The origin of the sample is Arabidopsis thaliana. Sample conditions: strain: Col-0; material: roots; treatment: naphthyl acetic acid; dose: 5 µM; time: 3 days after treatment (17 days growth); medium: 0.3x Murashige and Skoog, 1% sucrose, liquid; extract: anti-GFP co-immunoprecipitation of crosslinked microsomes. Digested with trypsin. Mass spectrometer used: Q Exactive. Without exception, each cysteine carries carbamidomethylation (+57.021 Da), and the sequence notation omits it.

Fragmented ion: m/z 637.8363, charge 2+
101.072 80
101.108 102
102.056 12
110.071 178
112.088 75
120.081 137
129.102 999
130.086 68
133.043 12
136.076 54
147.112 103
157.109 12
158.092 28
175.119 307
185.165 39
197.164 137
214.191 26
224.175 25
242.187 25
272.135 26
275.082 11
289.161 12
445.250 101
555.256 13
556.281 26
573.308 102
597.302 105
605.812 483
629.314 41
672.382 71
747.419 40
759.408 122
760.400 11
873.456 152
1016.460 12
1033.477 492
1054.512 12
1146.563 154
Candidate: KICNSVQGVNR
Confidence: confident, 99%
Chemical formula: C51H91N19O17S
Calculated mass: 1273.6561 Da
Explained intensity: 46%
Backbone bonds with an ion: 9 of 10
Measured neutral mass: 1273.658 Da
Fragment matches: immonium Q (101.07); a(1) (101.11); immonium R-NH3 (112.09); immonium C(cam) (133.04); y(1)-H2O (157.11); y(1)-NH3 (158.09); y(1) (175.12); a(2) (214.19); b(2)-H2O (224.18); b(2) (242.19); y(2)-NH3 (272.14); int. CN (275.08); y(2) (289.16); y(4) (445.25); y(5)-NH3 (556.28); y(5) (573.31); prec-NH3++ (629.31); y(6) (672.38); y(7) (759.41); y(8) (873.46); y(9)-NH3 (1016.46); y(9) (1033.48); y(10) (1146.56)